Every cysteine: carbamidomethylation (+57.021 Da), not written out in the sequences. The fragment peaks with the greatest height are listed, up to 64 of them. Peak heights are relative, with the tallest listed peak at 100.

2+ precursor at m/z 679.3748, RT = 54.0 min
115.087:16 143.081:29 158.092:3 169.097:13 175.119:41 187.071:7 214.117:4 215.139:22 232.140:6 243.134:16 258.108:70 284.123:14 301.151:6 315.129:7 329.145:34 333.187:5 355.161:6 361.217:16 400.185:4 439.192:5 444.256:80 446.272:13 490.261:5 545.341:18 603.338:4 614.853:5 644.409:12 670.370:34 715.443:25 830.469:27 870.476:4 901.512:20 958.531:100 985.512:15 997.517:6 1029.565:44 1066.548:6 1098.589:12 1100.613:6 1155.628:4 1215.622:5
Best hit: ELLDQRIESVR
P(correct): 99%
Chemical formula: C57H100N18O20
Theoretical neutral mass: 1356.7361 Da
Precursor mass error: -0.8 ppm
Matched intensity: 35%
Protein match: Uncharacterized protein (MLI01_28570, A0A4Y4BB27)
Residues: 16-26
Order taken from the database: L3-D4, Q5-R6, S9-V10
Matched peaks:
115.087 16 ?
143.081 29 ?
158.092 3 y(1)-NH3
169.097 13 ?
175.119 41 y(1)
187.071 7 ?
214.117 4 ?
215.139 22 a(2)
232.140 6 ?
243.134 16 b(2)
258.108 70 ?
284.123 14 ?
301.151 6 ?
315.129 7 ?
329.145 34 ?
333.187 5 ?
355.161 6 ?
361.217 16 y(3)
400.185 4 ?
439.192 5 ?
444.256 80 y(7)^2+
446.272 13 ?
490.261 5 y(4)
545.341 18 ?
603.338 4 y(5)
614.853 5 y(10)^2+
644.409 12 ?
670.370 34 p-H2O^2+
715.443 25 ?
830.469 27 ?
870.476 4 y(7)-NH3
901.512 20 ?
958.531 100 ?
985.512 15 y(8)-NH3
997.517 6 b(8)
1029.565 44 ?
1066.548 6 b(9)-H2O
1098.589 12 y(9)-NH3
1100.613 6 ?
1155.628 4 ?
1215.622 5 ?

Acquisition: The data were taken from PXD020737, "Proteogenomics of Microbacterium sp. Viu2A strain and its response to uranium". Organism(s): Microbacterium sp. Conditions of this sample: strain: Viu2A. The protease used was trypsin. Instrument used: Q Exactive HF.